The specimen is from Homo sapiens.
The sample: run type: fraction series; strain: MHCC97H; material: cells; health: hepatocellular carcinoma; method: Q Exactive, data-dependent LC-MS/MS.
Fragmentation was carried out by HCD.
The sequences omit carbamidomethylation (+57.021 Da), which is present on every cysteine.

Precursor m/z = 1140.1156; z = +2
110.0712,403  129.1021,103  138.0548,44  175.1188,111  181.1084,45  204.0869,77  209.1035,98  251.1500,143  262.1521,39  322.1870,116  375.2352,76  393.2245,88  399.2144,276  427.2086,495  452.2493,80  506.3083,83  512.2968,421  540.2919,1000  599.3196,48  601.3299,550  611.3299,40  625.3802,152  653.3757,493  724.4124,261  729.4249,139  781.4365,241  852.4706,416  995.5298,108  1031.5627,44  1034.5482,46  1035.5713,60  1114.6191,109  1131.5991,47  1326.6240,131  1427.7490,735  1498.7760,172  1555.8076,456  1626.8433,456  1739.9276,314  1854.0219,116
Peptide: FAAHLIAGAPSEGSGALKPELSR
Assignment confidence: 0.90
Chemical formula: C101H163N29O31 | Precursor mass error: +4.2 ppm | Explained intensity: 90% | Bonds covered: 13 of 22 | Stretches of unproven order: F1-A3, P10-E12, G13-L17, P19-E20
Annotation: {"110.07": "imm. H", "175.12": "y1+", "181.11": "internal AH-CO", "209.10": "internal AH", "251.15": "internal HL", "262.15": "y2+", "322.19": "internal AHL", "375.24": "y3+", "393.22": "internal AAHL", "399.21": "a4+", "427.21": "b4+", "512.30": "a5+", "540.29": "b5+", "601.33": "y5+", "625.38": "a6+", "653.38": "b6+", "724.41": "b7+", "729.42": "y6+", "781.44": "b8+", "852.47": "b9+", "995.53": "y20++", "1114.62": "y11+", "1131.60": "p-NH3++", "1427.75": "y14+", "1498.78": "y15+", "1555.81": "y16+", "1626.84": "y17+", "1739.93": "y18+"}